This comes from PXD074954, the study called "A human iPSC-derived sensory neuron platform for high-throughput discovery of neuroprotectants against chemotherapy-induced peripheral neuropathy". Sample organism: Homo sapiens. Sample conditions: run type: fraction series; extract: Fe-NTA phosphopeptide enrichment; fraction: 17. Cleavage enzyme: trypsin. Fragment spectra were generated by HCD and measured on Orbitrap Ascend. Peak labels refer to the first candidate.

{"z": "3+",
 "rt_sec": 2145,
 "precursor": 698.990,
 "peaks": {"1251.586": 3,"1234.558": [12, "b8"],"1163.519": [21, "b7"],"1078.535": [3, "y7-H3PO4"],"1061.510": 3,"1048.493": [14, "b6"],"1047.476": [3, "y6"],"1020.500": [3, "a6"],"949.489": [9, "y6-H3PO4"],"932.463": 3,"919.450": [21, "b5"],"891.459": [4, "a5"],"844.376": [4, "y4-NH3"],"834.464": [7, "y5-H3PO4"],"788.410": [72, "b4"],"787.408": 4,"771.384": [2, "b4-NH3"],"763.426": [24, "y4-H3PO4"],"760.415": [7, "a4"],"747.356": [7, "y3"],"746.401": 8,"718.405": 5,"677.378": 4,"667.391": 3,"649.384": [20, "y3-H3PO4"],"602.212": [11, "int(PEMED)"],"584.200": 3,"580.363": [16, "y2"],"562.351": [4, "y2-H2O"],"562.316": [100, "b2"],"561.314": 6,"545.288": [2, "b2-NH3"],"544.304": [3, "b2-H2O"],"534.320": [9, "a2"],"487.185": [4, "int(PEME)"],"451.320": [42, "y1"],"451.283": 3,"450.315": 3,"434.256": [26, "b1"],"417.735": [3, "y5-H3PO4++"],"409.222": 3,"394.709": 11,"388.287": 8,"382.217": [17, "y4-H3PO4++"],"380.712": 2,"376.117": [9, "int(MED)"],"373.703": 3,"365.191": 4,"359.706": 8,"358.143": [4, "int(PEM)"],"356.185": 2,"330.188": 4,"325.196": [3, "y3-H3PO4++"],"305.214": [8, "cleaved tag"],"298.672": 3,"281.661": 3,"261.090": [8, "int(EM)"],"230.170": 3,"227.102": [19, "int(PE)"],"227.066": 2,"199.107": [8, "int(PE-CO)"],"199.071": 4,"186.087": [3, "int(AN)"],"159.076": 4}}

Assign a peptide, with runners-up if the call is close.
  (+304.21)-EQPEMEDANS(+79.97)EK(+304.21) - 99%

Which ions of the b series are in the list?
b1, b2, b4, b5, b6, b7 and b8.

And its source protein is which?
Serine/threonine-protein kinase PRP4 homolog (PRP4K, Q13523), residues 11 to 22.

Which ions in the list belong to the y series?
y1, y2, y3 and y6.

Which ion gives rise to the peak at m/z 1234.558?
The signal at m/z 1234.558 is annotated b8: the first 8 residues (EQPEMEDA), charge 1+.